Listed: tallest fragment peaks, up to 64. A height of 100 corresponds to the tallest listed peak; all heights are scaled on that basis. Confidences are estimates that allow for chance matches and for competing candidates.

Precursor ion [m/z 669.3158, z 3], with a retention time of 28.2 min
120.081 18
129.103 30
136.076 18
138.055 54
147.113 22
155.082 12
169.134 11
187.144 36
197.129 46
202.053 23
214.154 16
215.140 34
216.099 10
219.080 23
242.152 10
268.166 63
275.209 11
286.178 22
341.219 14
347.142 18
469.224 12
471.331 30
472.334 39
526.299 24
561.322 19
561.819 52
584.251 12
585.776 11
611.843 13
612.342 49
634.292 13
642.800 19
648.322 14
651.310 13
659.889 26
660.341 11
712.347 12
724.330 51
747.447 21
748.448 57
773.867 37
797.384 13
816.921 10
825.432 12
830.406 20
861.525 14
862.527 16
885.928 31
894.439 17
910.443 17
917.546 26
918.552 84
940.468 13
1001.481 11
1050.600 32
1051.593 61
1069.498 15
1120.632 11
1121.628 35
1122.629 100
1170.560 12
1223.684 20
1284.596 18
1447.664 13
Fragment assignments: 469.224 y3+ +YMR, 584.251 y4+ +D, 712.347 y5+ +K, 825.432 y6+ +L, 940.468 y7+ +D, 1069.498 y8+ +E, 1170.560 y9+ +T, 585.776 y9++, 1284.596 y10+ +N, 642.800 y10++, 1447.664 y11+ +Y, 724.330 y11++, 773.867 y12++ +V, 830.406 y13++ +I, 894.439 y14++ +Q, 219.080 b2+ +AM[Oxidation], 347.142 b3+ +Q, 634.292 y10-NH3++, 885.928 y14-NH3++, 155.082 b2-CH4SO+, 341.219 int(QIV), 136.076 imm(Y)
Possible sequences:
1. AM[Oxidation]QIVYNTEDLKDYMR (99%)
Mods: oxidation on M2
Theoretical neutral mass: 2004.9285 Da
Share of listed intensity explained: 25%
Bonds covered: 12 of 15
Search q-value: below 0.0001
Organism: Methanococcus maripaludis
Order not shown by the fragments: A1-M2, Y14-R16

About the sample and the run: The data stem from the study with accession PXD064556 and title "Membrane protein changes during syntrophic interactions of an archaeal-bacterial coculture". The study covers Nitratidesulfovibrio vulgaris str. Hildenborough and Methanococcus maripaludis S2. The sample: treatment: monoculture; material: whole cells; medium: CCMA medium, anaerobic, 37 °C; time: stationary phase. Enzyme used for proteolysis: trypsin. These are HCD spectra acquired on Orbitrap Exploris 480.